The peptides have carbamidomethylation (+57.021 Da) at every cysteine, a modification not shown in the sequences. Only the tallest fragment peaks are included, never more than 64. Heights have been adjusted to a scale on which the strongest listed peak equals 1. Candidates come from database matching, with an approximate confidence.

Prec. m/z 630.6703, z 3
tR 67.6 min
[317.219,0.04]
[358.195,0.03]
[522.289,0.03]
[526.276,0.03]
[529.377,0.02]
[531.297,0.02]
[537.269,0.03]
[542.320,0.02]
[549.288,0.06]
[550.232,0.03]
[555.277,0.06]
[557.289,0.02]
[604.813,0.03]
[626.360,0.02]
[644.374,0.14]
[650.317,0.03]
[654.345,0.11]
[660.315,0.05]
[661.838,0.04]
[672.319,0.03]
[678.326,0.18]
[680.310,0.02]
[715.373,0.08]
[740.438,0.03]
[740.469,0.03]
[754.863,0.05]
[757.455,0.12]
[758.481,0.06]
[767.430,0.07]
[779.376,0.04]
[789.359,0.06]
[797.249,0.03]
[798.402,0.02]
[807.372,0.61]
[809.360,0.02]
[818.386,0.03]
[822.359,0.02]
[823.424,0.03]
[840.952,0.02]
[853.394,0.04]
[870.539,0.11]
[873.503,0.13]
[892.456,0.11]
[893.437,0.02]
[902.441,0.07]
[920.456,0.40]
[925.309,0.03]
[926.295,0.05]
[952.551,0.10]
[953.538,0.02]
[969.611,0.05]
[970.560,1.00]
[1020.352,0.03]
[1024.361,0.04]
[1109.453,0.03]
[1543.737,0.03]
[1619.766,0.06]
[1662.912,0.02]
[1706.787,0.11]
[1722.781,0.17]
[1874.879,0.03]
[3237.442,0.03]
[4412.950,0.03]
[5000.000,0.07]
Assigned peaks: 317.219: y3, 529.377: y5, 758.481: y7, 873.503: y8, 970.560: y9, 542.320: y10^2, 549.288: b4, 678.326: b5, 807.372: b6, 920.456: b7, 740.469: y7-18, 952.551: y9-18, 953.538: y9-17, 660.315: b5-18, 789.359: b6-18, 902.441: b7-18, 672.319: b11-18^2, 779.376: a6, 892.456: a7, 550.232: internal-CFIE, 555.277: internal-PDQTL, 654.345: internal-PDQTLV
Proposed peptides:
- KCFIEEIPDQTLVIGK (prob. 0.99)
Modifications: only the fixed ones
Chemical formula: C85H140N20O26S
Theoretical neutral mass: 1888.9968 Da
Error: -4.1 ppm
Bonds covered: 8 of 15
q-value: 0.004
Neutral mass: 1888.989 Da

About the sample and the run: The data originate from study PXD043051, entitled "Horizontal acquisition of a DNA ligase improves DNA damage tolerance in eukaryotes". The sample under study is from Adineta vaga. Sample conditions: material: whole animal soluble protein extract. The sample was digested using trypsin. Which instrument? timsTOF Pro.